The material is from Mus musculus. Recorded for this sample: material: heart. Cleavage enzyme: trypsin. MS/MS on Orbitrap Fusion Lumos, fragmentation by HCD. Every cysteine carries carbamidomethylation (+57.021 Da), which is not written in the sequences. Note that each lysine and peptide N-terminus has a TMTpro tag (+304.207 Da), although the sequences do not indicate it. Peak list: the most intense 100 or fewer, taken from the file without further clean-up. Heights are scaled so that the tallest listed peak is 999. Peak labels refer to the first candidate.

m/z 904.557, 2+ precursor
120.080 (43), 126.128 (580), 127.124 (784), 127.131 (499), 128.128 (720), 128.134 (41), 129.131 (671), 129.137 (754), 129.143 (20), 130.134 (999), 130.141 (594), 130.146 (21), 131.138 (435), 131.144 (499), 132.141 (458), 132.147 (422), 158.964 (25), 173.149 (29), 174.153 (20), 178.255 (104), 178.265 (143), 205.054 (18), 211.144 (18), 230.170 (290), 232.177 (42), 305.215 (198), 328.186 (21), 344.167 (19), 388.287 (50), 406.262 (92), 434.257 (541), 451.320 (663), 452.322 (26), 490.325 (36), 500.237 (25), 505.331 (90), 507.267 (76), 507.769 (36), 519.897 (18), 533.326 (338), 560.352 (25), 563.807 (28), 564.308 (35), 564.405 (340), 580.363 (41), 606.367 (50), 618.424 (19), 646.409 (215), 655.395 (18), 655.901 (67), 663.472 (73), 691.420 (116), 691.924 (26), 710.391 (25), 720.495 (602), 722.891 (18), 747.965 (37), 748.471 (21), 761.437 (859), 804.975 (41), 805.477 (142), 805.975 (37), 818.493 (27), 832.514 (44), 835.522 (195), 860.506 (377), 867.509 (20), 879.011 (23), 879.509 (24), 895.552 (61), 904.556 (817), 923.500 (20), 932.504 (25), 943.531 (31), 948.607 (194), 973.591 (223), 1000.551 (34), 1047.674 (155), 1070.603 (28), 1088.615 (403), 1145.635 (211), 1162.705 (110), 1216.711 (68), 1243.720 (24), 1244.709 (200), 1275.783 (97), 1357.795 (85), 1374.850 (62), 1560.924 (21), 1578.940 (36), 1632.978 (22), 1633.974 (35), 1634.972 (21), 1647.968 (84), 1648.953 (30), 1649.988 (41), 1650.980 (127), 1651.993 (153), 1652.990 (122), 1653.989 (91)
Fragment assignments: reporter 130.134 | b4 761.437 | precursor^2 904.556 | reporter 127.124 | reporter 129.137 | reporter 128.128 | reporter 129.131 | y1 451.320 | y4 720.495 | reporter 130.141 | reporter 126.128 | b1 434.257 | reporter 131.144 | reporter 127.131 | reporter 132.141 | reporter 131.138 | reporter 132.147 | b7 1088.615 | b5 860.506 | y2 564.405 | b2 533.326 | b6 973.591 | b3 646.409 | b8 1145.635 | b9 1244.709 | whole tag 305.215 | y5 835.522 | y6 948.607 | y7 1047.674 | y8 1162.705 | y9 1275.783 | a1 406.262 | a2 505.331 | b10 1357.795 | y3 663.472 | a9 1216.711 | y10 1374.850 | precursor-H2O^2 895.552 | a5 832.514 | reporter 128.134 | b7-H2O 1070.603 | y5-NH3 818.493 | y1 M+1 452.322 | VLD internal 328.186 | reporter 130.146 | reporter 129.143
Proposed peptide: EVLDVLDGVLK
P(correct): 99%
PTMs: only the fixed ones; Elemental formula: C70[13C]14H144N14[15N]4O24; Calculated monoisotopic mass: 1807.0952 Da; Matched intensity: 85%; Backbone bonds with an ion: 10 of 10; Protein match: Small ribosomal subunit protein mS27 (Mrps27, Q8BK72); Stretches of unproven order: none